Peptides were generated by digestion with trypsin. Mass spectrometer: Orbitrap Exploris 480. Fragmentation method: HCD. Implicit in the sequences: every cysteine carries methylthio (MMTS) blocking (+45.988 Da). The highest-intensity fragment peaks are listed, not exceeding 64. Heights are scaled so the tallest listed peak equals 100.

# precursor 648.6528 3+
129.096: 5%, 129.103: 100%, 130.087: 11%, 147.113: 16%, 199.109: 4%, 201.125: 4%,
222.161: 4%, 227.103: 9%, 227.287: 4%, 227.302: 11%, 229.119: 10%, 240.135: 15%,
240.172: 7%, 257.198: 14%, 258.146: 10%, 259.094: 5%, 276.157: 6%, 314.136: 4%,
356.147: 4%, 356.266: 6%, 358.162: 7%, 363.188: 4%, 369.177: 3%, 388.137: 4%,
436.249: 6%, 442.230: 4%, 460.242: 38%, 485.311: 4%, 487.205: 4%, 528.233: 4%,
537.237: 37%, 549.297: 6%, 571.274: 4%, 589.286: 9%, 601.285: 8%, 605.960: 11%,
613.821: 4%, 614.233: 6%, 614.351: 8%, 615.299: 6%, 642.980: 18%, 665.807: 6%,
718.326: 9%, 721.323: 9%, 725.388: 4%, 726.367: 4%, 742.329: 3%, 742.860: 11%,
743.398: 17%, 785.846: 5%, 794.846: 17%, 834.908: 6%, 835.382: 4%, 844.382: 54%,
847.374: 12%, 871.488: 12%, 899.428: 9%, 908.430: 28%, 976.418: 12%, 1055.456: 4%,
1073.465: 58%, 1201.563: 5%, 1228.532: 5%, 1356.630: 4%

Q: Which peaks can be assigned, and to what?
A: 147.113 (y1); 276.157 (y2); 363.188 (y3); 460.242 (y4); 589.286 (y5); 718.326 (y6); 847.374 (y7); 976.418 (y8); 1073.465 (y9); 537.237 (y9^2); 1201.563 (y10); 601.285 (y10^2); 665.807 (y11^2); 794.846 (y13^2); 844.382 (y14^2); 908.430 (y15^2); 605.960 (y15^3); 257.198 (b2); 129.103 (b2^2); 356.266 (b3); 485.311 (b4); 614.351 (b5); 743.398 (b6); 871.488 (b7); 436.249 (b7^2); 549.297 (b9^2); 613.821 (b10^2); 742.860 (b12^2); 834.908 (b14^2); 899.428 (b15^2); 130.087 (y1-NH3); 258.146 (y2-H2O); 442.230 (y4-H2O); 571.274 (y5-H2O); 1055.456 (y9-H2O); 528.233 (y9-H2O^2); 721.323 (y12-H2O^2); 785.846 (y13-H2O^2); 835.382 (y14-H2O^2); 240.172 (b2-NH3); 725.388 (b6-H2O); 726.367 (b6-NH3); 642.980 (prec-NH3^3); 199.109 (internal PE-CO); 201.125 (internal VE-CO); 227.103 (internal PE); 229.119 (internal VE); 259.094 (internal EE); 314.136 (internal EPS); 356.147 (internal PEE); 358.162 (internal VEE); 388.137 (internal EEE); 487.205 (internal VEEE); 614.233 (internal PEEEE)

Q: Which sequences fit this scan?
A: KKVEEEKPEEEEPSEK
Confidence in the match: 99%